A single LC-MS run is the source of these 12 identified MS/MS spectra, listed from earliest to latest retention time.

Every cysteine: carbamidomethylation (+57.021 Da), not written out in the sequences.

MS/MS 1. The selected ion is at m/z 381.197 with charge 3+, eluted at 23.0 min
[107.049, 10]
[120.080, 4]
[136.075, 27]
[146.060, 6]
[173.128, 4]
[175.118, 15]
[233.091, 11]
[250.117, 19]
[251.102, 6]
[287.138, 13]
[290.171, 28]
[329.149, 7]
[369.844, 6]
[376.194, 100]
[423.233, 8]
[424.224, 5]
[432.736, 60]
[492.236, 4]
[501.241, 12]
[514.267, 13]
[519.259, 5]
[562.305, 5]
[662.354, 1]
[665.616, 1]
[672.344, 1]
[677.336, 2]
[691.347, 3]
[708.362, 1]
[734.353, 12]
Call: NYLGDRFTR [99%]
Mods: none; Matched intensity: 77%; Species: Mycolicibacterium smegmatis; Precursor neutral mass: 1140.569 Da; Residues whose order the peaks leave open: G4-D5, F7-T8
Fragment annotation: 175.118 is y(1), 423.233 is y(3), 290.171 is y(4)(2+), 376.194 is y(6)(2+), 432.736 is y(7)(2+), 514.267 is y(8)(2+), 562.305 is y(4)-NH3, 677.336 is y(5)-NH3, 734.353 is y(6)-NH3, 424.224 is y(7)-NH3(2+), 250.117 is a(2), 120.080 is immonium F, 136.075 is immonium Y

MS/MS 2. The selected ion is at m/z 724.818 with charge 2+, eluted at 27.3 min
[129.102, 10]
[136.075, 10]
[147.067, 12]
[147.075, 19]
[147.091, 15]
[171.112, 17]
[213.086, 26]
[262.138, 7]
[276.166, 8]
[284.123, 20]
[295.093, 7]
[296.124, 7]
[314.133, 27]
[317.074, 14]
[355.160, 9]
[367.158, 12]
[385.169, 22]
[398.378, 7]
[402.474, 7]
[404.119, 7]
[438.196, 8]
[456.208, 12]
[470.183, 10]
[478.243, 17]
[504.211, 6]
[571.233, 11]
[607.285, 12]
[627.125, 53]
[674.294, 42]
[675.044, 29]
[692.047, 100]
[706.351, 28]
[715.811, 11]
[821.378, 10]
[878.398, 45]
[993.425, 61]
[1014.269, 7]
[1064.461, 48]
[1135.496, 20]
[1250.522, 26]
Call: TPDAADGDVEAMTR [99%]
Mods: none; Matched intensity: 62%; Species: Mycolicibacterium smegmatis; Precursor neutral mass: 1447.621 Da; Residues whose order the peaks leave open: A11-M12, T13-R14
Fragment annotation: 276.166 is y(2), 478.243 is y(4), 607.285 is y(5), 706.351 is y(6), 821.378 is y(7), 878.398 is y(8), 993.425 is y(9), 1064.461 is y(10), 1135.496 is y(11), 1250.522 is y(12), 674.294 is y(13)(2+), 314.133 is b(3), 385.169 is b(4), 456.208 is b(5), 571.233 is b(6), 296.124 is b(3)-H2O, 367.158 is b(4)-H2O, 438.196 is b(5)-H2O, 171.112 is a(2), 715.811 is precursor-H2O(2+), 213.086 is internal PD, 284.123 is internal PDA, 355.160 is internal PDAA, 470.183 is internal PDAAD

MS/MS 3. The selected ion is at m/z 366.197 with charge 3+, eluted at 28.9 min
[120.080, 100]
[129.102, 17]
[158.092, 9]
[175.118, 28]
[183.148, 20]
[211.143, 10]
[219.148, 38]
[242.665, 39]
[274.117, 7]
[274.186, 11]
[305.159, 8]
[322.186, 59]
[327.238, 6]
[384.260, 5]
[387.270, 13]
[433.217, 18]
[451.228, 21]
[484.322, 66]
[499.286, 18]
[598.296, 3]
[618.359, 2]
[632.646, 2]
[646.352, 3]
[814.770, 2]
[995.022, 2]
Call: KVVGDFEFR [99%]
Mods: none; Matched intensity: 57%; Species: Mycolicibacterium smegmatis; Precursor neutral mass: 1095.569 Da; Residues whose order the peaks leave open: K1-V3
Fragment annotation: 175.118 is y(1), 322.186 is y(2), 451.228 is y(3), 598.296 is y(4), 327.238 is b(3), 384.260 is b(4), 499.286 is b(5), 646.352 is b(6), 158.092 is y(1)-NH3, 305.159 is y(2)-NH3, 433.217 is y(3)-H2O, 211.143 is b(2)-NH3, 618.359 is a(6), 120.080 is immonium F

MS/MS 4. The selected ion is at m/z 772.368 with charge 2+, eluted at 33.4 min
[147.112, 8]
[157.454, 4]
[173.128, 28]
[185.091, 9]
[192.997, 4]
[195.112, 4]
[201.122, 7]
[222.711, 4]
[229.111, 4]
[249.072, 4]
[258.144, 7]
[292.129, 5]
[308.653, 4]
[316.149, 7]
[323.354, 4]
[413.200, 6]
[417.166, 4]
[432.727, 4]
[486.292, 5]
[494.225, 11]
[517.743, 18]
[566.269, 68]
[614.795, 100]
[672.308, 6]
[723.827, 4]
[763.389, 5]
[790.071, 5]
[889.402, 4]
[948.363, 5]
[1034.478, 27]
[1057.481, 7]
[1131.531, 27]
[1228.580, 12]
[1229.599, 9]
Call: SIDPPPSIQDSMEK [90%]
Mods: none; Matched intensity: 80%; Species: Mycolicibacterium smegmatis; Precursor neutral mass: 1542.721 Da; Residues whose order the peaks leave open: S1-I2, P6-D10, S11-E13
Fragment annotation: 147.112 is y(1), 494.225 is y(4), 1034.478 is y(9), 517.743 is y(9)(2+), 1131.531 is y(10), 566.269 is y(10)(2+), 1228.580 is y(11), 614.795 is y(11)(2+), 672.308 is y(12)(2+), 201.122 is b(2), 316.149 is b(3), 413.200 is b(4), 258.144 is y(2)-H2O, 173.128 is a(2), 185.091 is internal PS, 195.112 is internal PP

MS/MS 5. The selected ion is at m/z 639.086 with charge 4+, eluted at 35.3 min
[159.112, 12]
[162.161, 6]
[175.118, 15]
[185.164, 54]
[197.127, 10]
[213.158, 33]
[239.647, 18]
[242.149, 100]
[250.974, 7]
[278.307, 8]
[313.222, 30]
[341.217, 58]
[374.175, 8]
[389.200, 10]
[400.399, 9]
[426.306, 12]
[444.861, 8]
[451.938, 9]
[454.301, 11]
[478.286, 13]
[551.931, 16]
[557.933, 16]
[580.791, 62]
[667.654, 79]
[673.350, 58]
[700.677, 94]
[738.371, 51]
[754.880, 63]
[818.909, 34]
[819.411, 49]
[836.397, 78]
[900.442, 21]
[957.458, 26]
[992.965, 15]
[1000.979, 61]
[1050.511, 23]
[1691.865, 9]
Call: AGLVIVSNYQYGKPGGTAPSDFRR [99%]
Mods: none; Matched intensity: 82%; Species: Mycolicibacterium smegmatis; Precursor neutral mass: 2552.315 Da; Residues whose order the peaks leave open: A1-L3, G12-K13, P14-A18, P19-D21, F22-R23
Fragment annotation: 175.118 is y(1), 478.286 is y(3), 239.647 is y(3)(2+), 389.200 is y(6)(2+), 580.791 is y(11)(2+), 673.350 is y(13)(2+), 754.880 is y(14)(2+), 818.909 is y(15)(2+), 900.442 is y(16)(2+), 957.458 is y(17)(2+), 1000.979 is y(18)(2+), 667.654 is y(18)(3+), 1050.511 is y(19)(2+), 700.677 is y(19)(3+), 738.371 is y(20)(3+), 242.149 is b(3), 341.217 is b(4), 454.301 is b(5), 313.222 is a(4), 426.306 is a(5), 185.164 is internal LV-CO, 213.158 is internal LV, 819.411 is y(15)(2+) isotope

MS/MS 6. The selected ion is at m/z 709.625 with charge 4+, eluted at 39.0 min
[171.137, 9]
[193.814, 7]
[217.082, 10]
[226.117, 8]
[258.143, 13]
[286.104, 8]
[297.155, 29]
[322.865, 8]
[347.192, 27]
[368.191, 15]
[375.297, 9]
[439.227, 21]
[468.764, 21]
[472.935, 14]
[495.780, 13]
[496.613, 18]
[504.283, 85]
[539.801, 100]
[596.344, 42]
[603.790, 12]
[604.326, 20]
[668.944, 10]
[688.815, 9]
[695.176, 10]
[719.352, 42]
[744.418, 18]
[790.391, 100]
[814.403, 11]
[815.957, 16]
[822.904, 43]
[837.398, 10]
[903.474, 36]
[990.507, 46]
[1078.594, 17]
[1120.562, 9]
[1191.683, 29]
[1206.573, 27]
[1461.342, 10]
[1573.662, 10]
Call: AAHKVTASVAAALPAGAAASESIADSAVAEK [90%]
Mods: none; Matched intensity: 84%; Species: Mycolicibacterium smegmatis; Precursor neutral mass: 2834.471 Da; Residues whose order the peaks leave open: A1-A10, P14-G16, S20-E21, S26-V28, A29-K31
Fragment annotation: 347.192 is y(3), 604.326 is y(6), 719.352 is y(7), 790.391 is y(8), 903.474 is y(9), 990.507 is y(10), 1206.573 is y(12), 603.790 is y(12)(2+), 822.904 is y(18)(2+), 468.764 is b(10)(2+), 504.283 is b(11)(2+), 1078.594 is b(12), 539.801 is b(12)(2+), 1191.683 is b(13), 596.344 is b(13)(2+), 472.935 is b(16)(3+), 744.418 is b(17)(2+), 496.613 is b(17)(3+), 258.143 is y(2)-H2O, 217.082 is internal SE, 226.117 is internal PAG, 297.155 is internal PAGA, 368.191 is internal PAGAA, 439.227 is internal PAGAAA

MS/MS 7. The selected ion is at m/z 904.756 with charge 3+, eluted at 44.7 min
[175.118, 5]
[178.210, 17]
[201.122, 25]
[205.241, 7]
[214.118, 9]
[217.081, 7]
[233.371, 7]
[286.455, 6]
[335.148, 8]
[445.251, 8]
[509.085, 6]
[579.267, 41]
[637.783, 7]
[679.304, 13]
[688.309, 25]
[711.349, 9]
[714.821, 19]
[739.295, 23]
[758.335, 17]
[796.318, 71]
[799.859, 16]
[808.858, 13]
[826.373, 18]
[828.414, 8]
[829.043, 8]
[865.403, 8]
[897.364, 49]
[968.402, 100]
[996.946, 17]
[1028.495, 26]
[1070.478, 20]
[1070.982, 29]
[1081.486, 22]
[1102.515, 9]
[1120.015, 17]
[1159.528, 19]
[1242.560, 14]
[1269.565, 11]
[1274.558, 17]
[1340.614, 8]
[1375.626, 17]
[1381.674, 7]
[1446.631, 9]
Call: DLSGTVFNTGGCKSWYLDEHGVNR [90%]
Mods: only the fixed ones; Matched intensity: 27%; Precursor neutral mass: 2711.246 Da; Residues whose order the peaks leave open: D1-L2, S3-T5, N8-K13, S14-W15, Y16-L17, E19-H20, G21-N23
Fragment annotation: 175.118 is y(1), 445.251 is y(4), 711.349 is y(6), 826.373 is y(7), 1102.515 is y(9), 1375.626 is y(11), 996.946 is y(17)(2+), 1070.478 is y(18)(2+), 1120.015 is y(19)(2+), 1242.560 is y(22)(2+), 1269.565 is b(23)(2+), 679.304 is y(11)-H2O(2+), 201.122 is a(2), 1070.982 is y(18)(2+) isotope
Likely co-fragmented peptide: VNVERTEEAMDTASTIATGCPFCR, charge 3, m/z 905.74; its peaks: 214.118 is b(2), 335.148 is y(2), 579.267 is y(4), 739.295 is y(5), 796.318 is y(6), 828.414 is b(7), 897.364 is y(7), 968.402 is y(8), 1028.495 is b(9), 1081.486 is y(9), 1159.528 is b(10), 1274.558 is b(11)

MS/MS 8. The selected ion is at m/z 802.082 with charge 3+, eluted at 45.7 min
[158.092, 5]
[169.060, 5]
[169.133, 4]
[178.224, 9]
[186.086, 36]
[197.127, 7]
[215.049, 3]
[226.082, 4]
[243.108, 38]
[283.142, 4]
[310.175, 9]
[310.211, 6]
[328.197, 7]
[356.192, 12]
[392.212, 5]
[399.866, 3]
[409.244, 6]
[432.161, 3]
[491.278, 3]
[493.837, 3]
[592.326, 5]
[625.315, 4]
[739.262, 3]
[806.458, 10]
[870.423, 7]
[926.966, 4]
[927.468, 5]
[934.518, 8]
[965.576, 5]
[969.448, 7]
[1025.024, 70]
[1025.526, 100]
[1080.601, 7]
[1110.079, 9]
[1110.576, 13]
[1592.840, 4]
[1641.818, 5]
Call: NAGIPVILTDRAVDTQDTDVYK [90%]
Mods: none; Matched intensity: 83%; Precursor neutral mass: 2403.224 Da; Residues whose order the peaks leave open: N1-A2, P5-V6, L8-D14, T15-D17, T18-D19, Y21-K22
Fragment annotation: 310.175 is y(2), 409.244 is y(3), 625.315 is y(5), 969.448 is y(8), 870.423 is y(15)(2+), 926.966 is y(16)(2+), 1025.024 is y(18)(2+), 1110.079 is y(20)(2+), 186.086 is b(2), 243.108 is b(3), 356.192 is b(4), 392.212 is y(3)-NH3, 169.060 is b(2)-NH3, 226.082 is b(3)-NH3, 158.092 is a(2), 328.197 is a(4), 169.133 is internal PV-CO, 197.127 is internal PV, 310.211 is internal IPV, 927.468 is y(16)(2+) isotope, 1025.526 is y(18)(2+) isotope, 1110.576 is y(20)(2+) isotope

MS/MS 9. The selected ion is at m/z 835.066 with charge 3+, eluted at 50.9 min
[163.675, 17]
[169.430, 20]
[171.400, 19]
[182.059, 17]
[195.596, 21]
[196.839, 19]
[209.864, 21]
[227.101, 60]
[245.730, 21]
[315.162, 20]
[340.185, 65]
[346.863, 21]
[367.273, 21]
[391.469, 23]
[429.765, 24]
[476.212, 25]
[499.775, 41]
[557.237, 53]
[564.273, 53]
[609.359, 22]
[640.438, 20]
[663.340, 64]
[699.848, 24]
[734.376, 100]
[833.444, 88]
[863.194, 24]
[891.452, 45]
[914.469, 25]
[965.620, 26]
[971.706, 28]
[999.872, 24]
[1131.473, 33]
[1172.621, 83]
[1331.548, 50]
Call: CPLAIDECTAAEPELVAVSTNSR [90%]
Mods: only the fixed ones; Matched intensity: 46%; Species: Mycolicibacterium smegmatis; Precursor neutral mass: 2502.176 Da; Residues whose order the peaks leave open: C1-A10, A11-E12, P13-L15, S19-R23
Fragment annotation: 564.273 is y(5), 663.340 is y(6), 734.376 is y(7), 833.444 is y(8), 1172.621 is y(11), 1131.473 is b(10), 1331.548 is b(12), 340.185 is internal PEL, 609.359 is internal PELVAV

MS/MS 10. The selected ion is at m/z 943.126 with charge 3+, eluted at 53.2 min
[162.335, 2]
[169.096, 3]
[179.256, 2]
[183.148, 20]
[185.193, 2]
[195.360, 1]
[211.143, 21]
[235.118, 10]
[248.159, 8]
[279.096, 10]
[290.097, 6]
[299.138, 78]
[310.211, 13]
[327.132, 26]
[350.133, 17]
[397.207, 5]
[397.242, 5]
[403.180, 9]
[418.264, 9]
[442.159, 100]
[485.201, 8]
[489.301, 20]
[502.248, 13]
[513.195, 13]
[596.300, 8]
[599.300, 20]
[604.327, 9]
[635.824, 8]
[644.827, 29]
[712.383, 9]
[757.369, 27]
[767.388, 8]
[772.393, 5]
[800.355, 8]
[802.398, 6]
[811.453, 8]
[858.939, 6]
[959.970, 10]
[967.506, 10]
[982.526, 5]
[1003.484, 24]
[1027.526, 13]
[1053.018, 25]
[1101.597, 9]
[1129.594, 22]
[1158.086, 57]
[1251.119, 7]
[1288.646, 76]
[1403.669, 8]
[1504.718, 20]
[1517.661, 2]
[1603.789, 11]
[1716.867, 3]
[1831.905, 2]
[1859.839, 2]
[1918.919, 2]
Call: YYDAPIVSSDIVTDPHSSLYDAGLTK [99%]
Mods: none; Matched intensity: 85%; Species: Mycolicibacterium smegmatis; Precursor neutral mass: 2826.356 Da; Residues whose order the peaks leave open: P5-I6, H16-S17, S18-L19, G23-L24, T25-K26
Fragment annotation: 248.159 is y(2), 418.264 is y(4), 489.301 is y(5), 604.327 is y(6), 767.388 is y(7), 967.506 is y(9), 596.300 is y(11)(2+), 1288.646 is y(12), 644.827 is y(12)(2+), 1403.669 is y(13), 1504.718 is y(14), 1603.789 is y(15), 802.398 is y(15)(2+), 1716.867 is y(16), 858.939 is y(16)(2+), 1831.905 is y(17), 1918.919 is y(18), 959.970 is y(18)(2+), 1003.484 is y(19)(2+), 1053.018 is y(20)(2+), 1158.086 is y(22)(2+), 1251.119 is y(24)(2+), 327.132 is b(2), 442.159 is b(3), 513.195 is b(4), 635.824 is y(12)-H2O(2+), 299.138 is a(2), 485.201 is a(4), 169.096 is internal AP, 183.148 is internal PI-CO, 211.143 is internal PI, 235.118 is internal PH, 279.096 is internal YD, 290.097 is internal SSD, 310.211 is internal PIV, 350.133 is internal YDA, 397.207 is internal DAPI, 397.242 is internal PIVS, 403.180 is internal SSDI, 599.300 is internal PIVSSD

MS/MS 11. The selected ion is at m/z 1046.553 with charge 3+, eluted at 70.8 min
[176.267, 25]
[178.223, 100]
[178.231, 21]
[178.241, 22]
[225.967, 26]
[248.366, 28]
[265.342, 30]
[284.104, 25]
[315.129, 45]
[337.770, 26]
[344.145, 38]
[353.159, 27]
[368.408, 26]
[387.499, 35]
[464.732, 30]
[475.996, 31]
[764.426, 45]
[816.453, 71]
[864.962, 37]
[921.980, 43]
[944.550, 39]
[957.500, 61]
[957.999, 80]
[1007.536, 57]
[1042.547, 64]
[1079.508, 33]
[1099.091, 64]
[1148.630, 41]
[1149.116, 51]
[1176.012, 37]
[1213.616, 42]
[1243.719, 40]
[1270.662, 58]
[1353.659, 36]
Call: ALNEAVDEVIAVADAEGIDAGAVKGGTLEIAR [90%]
Mods: none; Matched intensity: 45%; Precursor neutral mass: 3136.637 Da; Residues whose order the peaks leave open: A1-V6, D7-E8, A11-V12, D14-E16, G17-V23, G25-R32
Fragment annotation: 816.453 is y(8), 944.550 is y(9), 764.426 is y(16)(2+), 921.980 is y(19)(2+), 957.500 is y(20)(2+), 1042.547 is y(22)(2+), 1099.091 is y(23)(2+), 1148.630 is y(24)(2+), 1270.662 is y(26)(2+), 315.129 is internal NEA, 344.145 is internal VDE, 957.999 is y(20)(2+) isotope

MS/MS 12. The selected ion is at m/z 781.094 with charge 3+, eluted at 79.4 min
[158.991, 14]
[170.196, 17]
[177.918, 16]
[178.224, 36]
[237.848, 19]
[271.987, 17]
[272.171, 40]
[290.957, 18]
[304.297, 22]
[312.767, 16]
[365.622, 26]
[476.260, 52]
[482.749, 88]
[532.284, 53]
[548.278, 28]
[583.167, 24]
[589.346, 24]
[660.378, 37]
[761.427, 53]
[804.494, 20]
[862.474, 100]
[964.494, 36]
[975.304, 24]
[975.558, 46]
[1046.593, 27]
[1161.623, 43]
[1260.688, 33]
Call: AGRGPGGASVATVVDAITTALGFPR [90%]
Mods: none; Matched intensity: 68%; Precursor neutral mass: 2340.260 Da; Residues whose order the peaks leave open: A1-V13, G22-F23, P24-R25
Fragment annotation: 272.171 is y(2), 476.260 is y(4), 589.346 is y(5), 660.378 is y(6), 761.427 is y(7), 862.474 is y(8), 975.558 is y(9), 1046.593 is y(10), 1161.623 is y(11), 1260.688 is y(12), 964.494 is b(12)-H2O, 482.749 is b(12)-H2O(2+), 532.284 is b(13)-H2O(2+)

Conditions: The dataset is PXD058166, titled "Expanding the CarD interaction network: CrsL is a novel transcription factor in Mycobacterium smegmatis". Organism of origin: Mycolicibacterium smegmatis. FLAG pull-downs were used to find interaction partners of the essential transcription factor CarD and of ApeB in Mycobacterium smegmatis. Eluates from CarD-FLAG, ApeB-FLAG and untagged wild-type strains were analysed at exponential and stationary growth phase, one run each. Protein digestion was performed with trypsin. The spectra come from Orbitrap Fusion Lumos, and fragmentation was by HCD.